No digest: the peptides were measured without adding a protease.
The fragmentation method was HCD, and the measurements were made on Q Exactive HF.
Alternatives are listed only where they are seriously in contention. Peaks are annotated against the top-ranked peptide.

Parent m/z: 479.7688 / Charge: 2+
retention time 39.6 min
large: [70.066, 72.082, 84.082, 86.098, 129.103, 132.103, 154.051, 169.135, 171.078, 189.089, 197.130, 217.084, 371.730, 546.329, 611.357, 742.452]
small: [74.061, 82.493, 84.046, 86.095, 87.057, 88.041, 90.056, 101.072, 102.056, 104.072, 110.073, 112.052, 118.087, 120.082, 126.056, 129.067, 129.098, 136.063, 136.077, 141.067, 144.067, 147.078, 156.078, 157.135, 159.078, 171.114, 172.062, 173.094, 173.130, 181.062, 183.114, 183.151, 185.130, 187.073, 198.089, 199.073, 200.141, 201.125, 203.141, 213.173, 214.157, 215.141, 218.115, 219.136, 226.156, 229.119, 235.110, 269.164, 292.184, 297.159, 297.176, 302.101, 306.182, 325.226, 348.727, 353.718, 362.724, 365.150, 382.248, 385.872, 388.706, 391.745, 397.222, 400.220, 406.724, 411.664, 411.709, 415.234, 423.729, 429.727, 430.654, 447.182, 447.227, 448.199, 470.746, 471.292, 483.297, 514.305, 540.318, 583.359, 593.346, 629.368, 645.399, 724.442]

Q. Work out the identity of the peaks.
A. 132.103 [y1], 203.141 [y2], 546.329 [y6], 645.399 [y7], 742.452 [y8], 371.730 [y8++], 217.084 [b2], 185.130 [y2-H2O], 400.220 [y5-H2O], 724.442 [y8-H2O], 362.724 [y8-H2O++], 199.073 [b2-H2O], 189.089 [a2], 101.072 [int. GA-CO], 129.067 [int. GA], 141.067 [int. GT-H2O], 159.078 [int. GT], 169.135 [int. PV-CO], 197.130 [int. PV], 325.226 [int. PVK], 382.248 [int. PVKG], 483.297 [int. PVKGT], 540.318 [int. PVKGTG], 70.066 [P immonium], 72.082 [V immonium], 74.061 [T immonium], 84.046 [E-H2O immonium], 84.082 [K-NH3 immonium], 86.098 [L/I immonium], 102.056 [E immonium]

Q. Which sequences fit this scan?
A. {"SEPVKGTGAL": 0.99}

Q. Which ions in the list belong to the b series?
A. b2.